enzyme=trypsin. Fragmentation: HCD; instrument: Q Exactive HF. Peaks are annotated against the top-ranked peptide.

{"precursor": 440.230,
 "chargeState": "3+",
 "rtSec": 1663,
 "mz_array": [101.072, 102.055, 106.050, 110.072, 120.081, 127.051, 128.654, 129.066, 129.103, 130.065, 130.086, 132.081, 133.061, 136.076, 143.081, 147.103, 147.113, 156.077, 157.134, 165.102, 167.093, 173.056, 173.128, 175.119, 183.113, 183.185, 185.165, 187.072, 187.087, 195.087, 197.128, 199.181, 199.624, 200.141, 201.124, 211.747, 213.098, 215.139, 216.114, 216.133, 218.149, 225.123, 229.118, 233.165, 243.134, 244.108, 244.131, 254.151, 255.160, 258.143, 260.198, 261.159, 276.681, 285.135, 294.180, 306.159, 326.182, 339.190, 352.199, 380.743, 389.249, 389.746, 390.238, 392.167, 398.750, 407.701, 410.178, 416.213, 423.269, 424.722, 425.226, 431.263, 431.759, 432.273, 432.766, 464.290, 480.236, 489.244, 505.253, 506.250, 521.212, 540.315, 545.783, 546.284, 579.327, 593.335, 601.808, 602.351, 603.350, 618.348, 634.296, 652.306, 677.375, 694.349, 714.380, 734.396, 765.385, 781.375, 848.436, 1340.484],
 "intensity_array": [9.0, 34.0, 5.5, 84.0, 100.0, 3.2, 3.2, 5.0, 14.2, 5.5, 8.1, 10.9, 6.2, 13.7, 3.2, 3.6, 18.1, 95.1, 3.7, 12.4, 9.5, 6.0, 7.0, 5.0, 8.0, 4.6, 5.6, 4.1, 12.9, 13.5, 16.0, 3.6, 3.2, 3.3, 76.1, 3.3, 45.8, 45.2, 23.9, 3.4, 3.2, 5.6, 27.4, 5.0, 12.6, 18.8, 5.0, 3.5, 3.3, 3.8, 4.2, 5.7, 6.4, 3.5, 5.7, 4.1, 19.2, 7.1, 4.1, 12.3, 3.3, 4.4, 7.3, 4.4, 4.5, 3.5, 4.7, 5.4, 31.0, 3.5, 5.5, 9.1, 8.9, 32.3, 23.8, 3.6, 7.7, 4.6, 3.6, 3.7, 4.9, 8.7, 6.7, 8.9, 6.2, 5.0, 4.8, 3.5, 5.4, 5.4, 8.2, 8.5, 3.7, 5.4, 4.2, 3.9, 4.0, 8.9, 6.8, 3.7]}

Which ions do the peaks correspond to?
156.077: y1 +H
213.098: y2 +G
326.182: y3 +L
540.315: y5 +TI
677.375: y6 +H
339.190: y6²⁺
734.396: y7 +G
848.436: y8 +N
424.722: y8²⁺
489.244: y9²⁺ +E
545.783: y10²⁺ +L
229.118: b2 +VE
195.087: y2-H2O
416.213: y8-NH3²⁺
480.236: y9-H2O²⁺
201.124: a2
352.199: internal HTI
410.178: internal NGHT
102.055: immonium E
110.072: immonium H
546.284: y10²⁺ isotope

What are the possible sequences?
1. VELENGHTILGH | high, 99%

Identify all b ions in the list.
b2.

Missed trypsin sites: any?
No.

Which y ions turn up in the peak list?
y1, y2, y3, y5, y6, y7, y8, y9 and y10.